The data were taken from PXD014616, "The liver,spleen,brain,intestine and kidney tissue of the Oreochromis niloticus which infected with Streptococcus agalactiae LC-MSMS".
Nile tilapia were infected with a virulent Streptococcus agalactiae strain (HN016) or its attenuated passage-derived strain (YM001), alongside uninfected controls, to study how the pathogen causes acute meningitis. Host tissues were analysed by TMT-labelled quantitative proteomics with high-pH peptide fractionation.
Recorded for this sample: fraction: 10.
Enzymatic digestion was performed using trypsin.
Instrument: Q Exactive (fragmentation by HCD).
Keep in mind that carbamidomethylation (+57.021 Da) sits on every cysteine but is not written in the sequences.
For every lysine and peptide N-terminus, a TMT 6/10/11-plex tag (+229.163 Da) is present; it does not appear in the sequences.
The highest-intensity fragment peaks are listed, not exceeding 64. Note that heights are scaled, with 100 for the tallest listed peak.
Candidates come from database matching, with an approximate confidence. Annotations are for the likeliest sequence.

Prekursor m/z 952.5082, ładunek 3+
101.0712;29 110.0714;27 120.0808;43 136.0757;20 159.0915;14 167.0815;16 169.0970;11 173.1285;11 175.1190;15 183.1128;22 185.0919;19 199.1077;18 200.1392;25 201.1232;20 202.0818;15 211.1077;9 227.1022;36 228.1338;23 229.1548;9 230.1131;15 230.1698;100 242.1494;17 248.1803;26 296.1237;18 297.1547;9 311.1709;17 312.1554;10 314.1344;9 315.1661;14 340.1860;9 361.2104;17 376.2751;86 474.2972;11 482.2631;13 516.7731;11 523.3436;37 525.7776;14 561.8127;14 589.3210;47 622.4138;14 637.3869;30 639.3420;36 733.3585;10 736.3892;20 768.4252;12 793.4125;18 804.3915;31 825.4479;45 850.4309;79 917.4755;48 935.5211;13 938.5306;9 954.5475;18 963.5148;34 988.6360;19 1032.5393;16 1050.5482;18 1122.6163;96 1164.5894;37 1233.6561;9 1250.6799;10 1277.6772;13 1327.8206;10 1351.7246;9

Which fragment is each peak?
| m/z | ion |
|---|---|
| 376.2751 | y1 +K |
| 523.3436 | y2 +F |
| 637.3869 | y3 +N |
| 768.4252 | y4 +M |
| 825.4479 | y5 +G |
| 938.5306 | y6 +I |
| 1122.6163 | y8 +PS |
| 561.8127 | y8²⁺ |
| 1250.6799 | y9 +Q |
| 1351.7246 | y10 +T |
| 361.2104 | b1 +M |
| 474.2972 | b2 +L |
| 589.3210 | b3 +D |
| 736.3892 | b4 +F |
| 793.4125 | b5 +G |
| 850.4309 | b6 +G |
| 963.5148 | b7 +L |
| 1050.5482 | b8 +S |
| 1164.5894 | b9 +N |
| 1277.6772 | b10 +L |
| 1233.6561 | y9-NH3 |
| 1032.5393 | b8-H2O |
| 935.5211 | a7 |
| 167.0815 | internal PS-H2O |
| 173.1285 | internal LS-CO |
| 183.1128 | internal LS-H2O |
| 185.0919 | internal PS |
| 200.1392 | internal NL-CO |
| 201.1232 | internal LS |
| 202.0818 | internal SN |
| 228.1338 | internal NL |
| 230.1131 | internal TQ |
| 242.1494 | internal LQ |
| 297.1547 | internal LSN-H2O |
| 315.1661 | internal LSN |
| 101.0712 | imm. Q |
| 120.0808 | imm. F |
| 230.1698 | intact tag |

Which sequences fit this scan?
{"MLDFGGLSNLQVTQPSIGMNFK": "confident, 99%"}